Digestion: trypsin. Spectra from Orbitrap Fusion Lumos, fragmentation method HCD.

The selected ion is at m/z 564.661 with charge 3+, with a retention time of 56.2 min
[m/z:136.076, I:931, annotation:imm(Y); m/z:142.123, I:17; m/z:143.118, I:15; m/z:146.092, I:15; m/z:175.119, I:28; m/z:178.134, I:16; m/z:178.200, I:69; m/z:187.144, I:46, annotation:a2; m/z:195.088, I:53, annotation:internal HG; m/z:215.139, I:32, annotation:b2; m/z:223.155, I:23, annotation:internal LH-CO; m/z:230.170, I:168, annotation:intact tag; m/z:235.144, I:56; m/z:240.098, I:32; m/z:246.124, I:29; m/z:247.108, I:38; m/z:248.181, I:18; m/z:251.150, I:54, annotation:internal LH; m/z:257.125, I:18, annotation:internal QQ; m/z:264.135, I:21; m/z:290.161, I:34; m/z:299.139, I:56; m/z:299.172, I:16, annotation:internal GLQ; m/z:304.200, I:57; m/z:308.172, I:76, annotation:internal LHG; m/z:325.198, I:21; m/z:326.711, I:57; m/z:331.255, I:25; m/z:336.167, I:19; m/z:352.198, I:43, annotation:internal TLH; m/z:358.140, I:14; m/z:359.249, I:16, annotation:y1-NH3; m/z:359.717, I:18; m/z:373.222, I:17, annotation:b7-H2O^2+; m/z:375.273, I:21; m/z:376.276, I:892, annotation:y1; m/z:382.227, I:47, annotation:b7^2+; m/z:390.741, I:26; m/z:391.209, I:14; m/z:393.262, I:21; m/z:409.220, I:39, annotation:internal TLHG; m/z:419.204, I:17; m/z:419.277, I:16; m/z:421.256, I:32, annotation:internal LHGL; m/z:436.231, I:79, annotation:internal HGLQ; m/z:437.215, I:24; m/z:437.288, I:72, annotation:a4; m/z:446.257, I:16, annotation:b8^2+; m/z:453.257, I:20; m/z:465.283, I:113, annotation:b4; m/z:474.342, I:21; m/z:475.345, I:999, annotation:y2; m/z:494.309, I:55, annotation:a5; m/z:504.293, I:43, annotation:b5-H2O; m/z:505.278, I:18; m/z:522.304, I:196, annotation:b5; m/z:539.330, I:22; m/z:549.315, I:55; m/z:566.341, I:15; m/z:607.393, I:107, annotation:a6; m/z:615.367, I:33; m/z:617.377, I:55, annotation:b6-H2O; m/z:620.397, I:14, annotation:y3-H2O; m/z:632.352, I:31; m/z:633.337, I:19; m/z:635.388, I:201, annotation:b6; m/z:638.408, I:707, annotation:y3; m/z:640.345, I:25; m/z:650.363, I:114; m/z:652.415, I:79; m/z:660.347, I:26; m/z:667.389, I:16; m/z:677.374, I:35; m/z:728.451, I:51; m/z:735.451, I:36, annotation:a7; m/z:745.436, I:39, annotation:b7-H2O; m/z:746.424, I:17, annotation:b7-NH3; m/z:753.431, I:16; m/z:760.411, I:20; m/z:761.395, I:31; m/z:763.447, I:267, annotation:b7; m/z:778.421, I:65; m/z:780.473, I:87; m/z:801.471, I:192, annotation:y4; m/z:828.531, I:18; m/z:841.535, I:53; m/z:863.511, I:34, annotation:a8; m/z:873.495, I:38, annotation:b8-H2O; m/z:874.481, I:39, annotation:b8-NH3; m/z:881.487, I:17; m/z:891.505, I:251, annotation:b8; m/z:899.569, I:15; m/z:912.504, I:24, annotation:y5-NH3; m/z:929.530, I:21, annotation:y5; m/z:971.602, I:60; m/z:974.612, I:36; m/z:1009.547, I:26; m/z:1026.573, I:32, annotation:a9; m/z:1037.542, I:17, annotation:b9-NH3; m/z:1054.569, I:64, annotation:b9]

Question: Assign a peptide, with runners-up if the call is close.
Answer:
#1 LTLHGLQQYYVK[TMT6plex] (prob. 98%)

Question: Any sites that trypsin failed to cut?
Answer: It has none.

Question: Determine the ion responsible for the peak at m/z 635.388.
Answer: That's b6 at m/z 635.388, in other words the first 6 residues (LTLHGL), charge 1+.